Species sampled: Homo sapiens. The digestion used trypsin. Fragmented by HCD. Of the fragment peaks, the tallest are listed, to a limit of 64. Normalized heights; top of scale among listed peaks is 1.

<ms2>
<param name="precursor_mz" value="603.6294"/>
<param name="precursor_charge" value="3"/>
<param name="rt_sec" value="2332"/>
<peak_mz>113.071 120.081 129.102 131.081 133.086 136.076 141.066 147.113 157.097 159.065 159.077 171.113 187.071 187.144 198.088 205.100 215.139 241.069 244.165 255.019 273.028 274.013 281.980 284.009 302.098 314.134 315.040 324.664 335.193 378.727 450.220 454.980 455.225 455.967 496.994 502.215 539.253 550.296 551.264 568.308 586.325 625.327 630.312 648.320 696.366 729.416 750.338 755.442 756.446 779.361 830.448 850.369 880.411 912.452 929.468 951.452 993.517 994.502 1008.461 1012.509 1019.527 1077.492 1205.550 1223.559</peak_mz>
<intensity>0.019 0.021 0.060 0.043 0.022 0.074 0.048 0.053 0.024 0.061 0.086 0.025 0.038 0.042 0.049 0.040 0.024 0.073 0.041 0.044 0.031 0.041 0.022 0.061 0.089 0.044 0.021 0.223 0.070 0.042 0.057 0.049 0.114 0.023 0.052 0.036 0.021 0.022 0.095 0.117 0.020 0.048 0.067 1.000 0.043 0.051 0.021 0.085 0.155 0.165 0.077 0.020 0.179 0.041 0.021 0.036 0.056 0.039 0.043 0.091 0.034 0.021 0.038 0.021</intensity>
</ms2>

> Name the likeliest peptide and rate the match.
GTGSGLIGASGATMPTDTSK (prob. 99%)

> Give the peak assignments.
129.102	y1-H2O
131.081	a2
141.066	b2-H2O
147.113	y1
159.077	b2
171.113	GL internal
198.088	b3-H2O
314.134	PTD internal
324.664	y6++
335.193	y3
450.220	y4
455.225	b6-H2O
502.215	PTDTS internal
539.253	y11-H2O++
551.264	y5
568.308	b7-H2O
586.325	b7
625.327	b8-H2O
630.312	y6-H2O
648.320	y6
696.366	b9-H2O
779.361	y7
880.411	y8
929.468	b12
951.452	y9
1008.461	y10
1012.509	b13-H2O
1077.492	y11-H2O
1205.550	y13-H2O
1223.559	y13

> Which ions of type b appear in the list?
b2, b7 and b12.